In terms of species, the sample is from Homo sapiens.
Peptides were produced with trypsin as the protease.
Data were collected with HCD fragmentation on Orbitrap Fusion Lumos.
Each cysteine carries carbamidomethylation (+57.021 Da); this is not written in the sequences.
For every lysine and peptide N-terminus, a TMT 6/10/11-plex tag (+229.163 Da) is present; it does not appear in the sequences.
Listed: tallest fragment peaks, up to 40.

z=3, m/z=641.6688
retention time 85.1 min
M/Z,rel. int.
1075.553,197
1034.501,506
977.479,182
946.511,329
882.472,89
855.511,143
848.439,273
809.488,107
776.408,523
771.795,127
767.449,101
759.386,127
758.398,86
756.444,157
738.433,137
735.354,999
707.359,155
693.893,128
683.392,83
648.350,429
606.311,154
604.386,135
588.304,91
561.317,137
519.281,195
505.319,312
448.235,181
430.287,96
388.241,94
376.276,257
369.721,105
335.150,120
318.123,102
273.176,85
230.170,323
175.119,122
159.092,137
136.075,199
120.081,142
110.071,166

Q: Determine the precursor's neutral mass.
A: In daltons, 1921.985, from (m/z − 1.00728) × 3.

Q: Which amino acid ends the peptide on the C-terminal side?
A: Arginine, written R.

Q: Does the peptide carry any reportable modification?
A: Modifications to report: none.

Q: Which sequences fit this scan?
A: SAMSEIEGIQSLICR (high, 99%)

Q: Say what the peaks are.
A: 175.12 = y1+; 230.17 = tag ion; 318.12 = y2-NH3+; 335.15 = y2+; 388.24 = b2+; 448.24 = y3+; 519.28 = b3+; 561.32 = y4+; 588.30 = b4-H2O+; 606.31 = b4+; 648.35 = y5+; 707.36 = a5+; 735.35 = b5+; 758.40 = y6-H2O+; 759.39 = y6-NH3+; 776.41 = y6+; 848.44 = b6+; 946.51 = y8+; 977.48 = b7+; 1034.50 = b8+; 1075.55 = y9+

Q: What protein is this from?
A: Rho guanine nucleotide exchange factor 18 (ARHGEF18, Q6ZSZ5), residues 874 to 888.

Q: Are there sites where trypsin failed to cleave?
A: None.